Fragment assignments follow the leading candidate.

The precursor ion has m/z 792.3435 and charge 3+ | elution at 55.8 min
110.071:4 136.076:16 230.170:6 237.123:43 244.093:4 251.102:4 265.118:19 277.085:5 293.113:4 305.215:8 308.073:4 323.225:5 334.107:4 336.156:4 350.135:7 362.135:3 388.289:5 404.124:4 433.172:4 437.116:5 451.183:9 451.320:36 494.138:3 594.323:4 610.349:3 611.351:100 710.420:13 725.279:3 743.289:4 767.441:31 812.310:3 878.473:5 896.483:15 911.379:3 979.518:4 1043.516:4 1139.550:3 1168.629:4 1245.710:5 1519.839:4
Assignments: 611.351 [y2+], 237.123 [a2+], 451.320 [y1+], 767.441 [y4+], 265.118 [b2+], 136.076 [imm Y], 896.483 [y5+], 710.420 [y3+], 451.183 [b4+], 305.215 [cleaved tag], 350.135 [YAD internal], 277.085 [M[+15.9949]E internal], 878.473 [y5-H2O+], 437.116 [EC[+57.0215]M[+15.9949] internal], 293.113 [YE internal], 308.073 [C[+57.0215]M[+15.9949] internal], 743.289 [b6+], 404.124 [NEC[+57.0215] internal], 244.093 [NE internal], 336.156 [b3+], 1043.516 [y6+], 433.172 [b4-H2O+], 334.107 [M[+15.9949]EG internal], 594.323 [y2-NH3+], 979.518 [y6-CH4SO+], 812.310 [b7-H2O+], 1139.550 [y7-CH4SO+], 494.138 [C[+57.0215]M[+15.9949]EG internal], 725.279 [b6-H2O+], 911.379 [b8-H2O+]
First choice: TYADYESVNEC[+57.0215]M[+15.9949]EGVC[+57.0215]K[+304.2071] [very strong, 99%]
PTMs: carbamidomethylation on C11, oxidation on M12, carbamidomethylation on C16 and a TMTpro tag on K17
Elemental formula: C92[13C]7H152N22[15N]2O37S3
Intensity explained: 90%
Bonds covered: 10 of 16
Precursor neutral mass: 2374.009 Da
Residues whose order the peaks leave open: T1-Y2, Y5-E6, S7-C11

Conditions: The biological material was derived from Rattus norvegicus. Sample details: material: hippocampus; time: young adult (8 weeks old at start); tmt mix: ethanol gavage and water gavage rats; fraction: 1. Digestion of the proteins employed trypsin. Instrument | Q Exactive HF.